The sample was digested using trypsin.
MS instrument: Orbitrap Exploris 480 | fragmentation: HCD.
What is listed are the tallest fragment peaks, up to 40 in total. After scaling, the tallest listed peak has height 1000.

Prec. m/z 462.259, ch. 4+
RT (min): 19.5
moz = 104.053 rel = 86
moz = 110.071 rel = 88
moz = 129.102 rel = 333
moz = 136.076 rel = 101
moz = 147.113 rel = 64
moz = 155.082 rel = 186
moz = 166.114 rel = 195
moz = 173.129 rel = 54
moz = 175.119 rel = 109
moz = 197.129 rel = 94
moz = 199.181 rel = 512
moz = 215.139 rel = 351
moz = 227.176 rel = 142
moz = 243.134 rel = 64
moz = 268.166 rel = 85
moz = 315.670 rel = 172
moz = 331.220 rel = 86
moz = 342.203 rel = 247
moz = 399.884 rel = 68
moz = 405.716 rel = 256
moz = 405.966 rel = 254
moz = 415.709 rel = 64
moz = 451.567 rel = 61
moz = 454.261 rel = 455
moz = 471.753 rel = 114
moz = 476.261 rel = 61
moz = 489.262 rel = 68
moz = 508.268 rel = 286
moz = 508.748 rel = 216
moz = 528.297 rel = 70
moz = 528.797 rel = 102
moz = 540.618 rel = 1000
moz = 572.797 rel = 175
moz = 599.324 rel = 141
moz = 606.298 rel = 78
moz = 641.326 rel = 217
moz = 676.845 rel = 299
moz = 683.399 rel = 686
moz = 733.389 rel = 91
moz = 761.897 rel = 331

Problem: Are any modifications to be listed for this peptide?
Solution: No, none to report.

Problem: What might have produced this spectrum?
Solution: {"IIPGIAHKWAESPDRR": 0.99}

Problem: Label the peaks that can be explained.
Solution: 540.618 -> y14^3 | 199.181 -> a2 | 761.897 -> y13^2 | 676.845 -> y11^2 | 508.268 -> y13^3 | 405.716 -> y14^4 | 405.966 -> y14^4 iso1 | 641.326 -> y10^2 | 508.748 -> y8^2 | 166.114 -> y2^2 | 155.082 -> internal PG | 572.797 -> y9^2 | 315.670 -> y5^2 | 227.176 -> b2 | 175.119 -> y1 | 733.389 -> y12^2 | 110.071 -> immonium H | 331.220 -> y2 | 268.166 -> internal IPG | 489.262 -> y12^3 | 415.709 -> y7^2 | 476.261 -> internal PGIAH | 451.567 -> y11^3